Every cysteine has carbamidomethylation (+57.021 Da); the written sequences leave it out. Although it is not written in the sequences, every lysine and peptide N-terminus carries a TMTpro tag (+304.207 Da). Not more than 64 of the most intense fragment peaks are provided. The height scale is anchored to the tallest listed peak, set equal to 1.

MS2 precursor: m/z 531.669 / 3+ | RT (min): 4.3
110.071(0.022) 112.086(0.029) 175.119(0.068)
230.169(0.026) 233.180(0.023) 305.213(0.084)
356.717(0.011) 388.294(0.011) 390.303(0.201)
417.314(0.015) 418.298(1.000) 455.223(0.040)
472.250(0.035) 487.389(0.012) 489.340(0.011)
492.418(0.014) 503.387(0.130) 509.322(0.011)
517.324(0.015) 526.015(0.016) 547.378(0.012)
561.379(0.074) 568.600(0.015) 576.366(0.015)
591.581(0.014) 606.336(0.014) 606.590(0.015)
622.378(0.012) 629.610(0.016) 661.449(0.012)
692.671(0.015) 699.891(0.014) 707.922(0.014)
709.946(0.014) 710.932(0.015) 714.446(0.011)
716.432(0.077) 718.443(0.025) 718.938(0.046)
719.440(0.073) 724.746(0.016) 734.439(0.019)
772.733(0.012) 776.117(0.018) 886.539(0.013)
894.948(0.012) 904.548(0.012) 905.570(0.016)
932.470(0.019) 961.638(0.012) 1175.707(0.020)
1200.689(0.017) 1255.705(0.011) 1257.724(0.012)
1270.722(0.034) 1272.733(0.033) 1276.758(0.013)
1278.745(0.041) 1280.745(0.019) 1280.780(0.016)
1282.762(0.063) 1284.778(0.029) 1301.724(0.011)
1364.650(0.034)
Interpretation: LASLKPAER
P(correct): 0.98
Elemental formula: C59[13C]14H127N15[15N]4O19 | Calculated monoisotopic mass: 1591.9907 Da | Share of listed intensity explained: 59% | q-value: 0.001 | Protein: Vacuolar protein sorting-associated protein 18 homolog (VPS18, Q9P253) | Protein positions: 477-485 | Organism: Homo sapiens | Measured neutral mass: 1591.985 Da | Order taken from the database: P6-E8
Fragment assignments:
  175.119 y(1)
  472.250 y(4)
  904.548 y(5)
  509.322 y(6)^2+
  1175.707 y(8)
  418.298 b(1)
  489.340 b(2)
  576.366 b(3)
  561.379 b(5)^2+
  709.946 b(8)^2+
  455.223 y(4)-NH3
  886.539 y(5)-H2O
  390.303 a(1)
  112.086 imm(R-NH3)
  305.213 tag ion

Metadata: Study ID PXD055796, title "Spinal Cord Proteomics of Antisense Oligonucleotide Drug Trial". Sample from Homo sapiens. Peptides were generated by digestion with trypsin. Which instrument and fragmentation? Orbitrap Astral and HCD.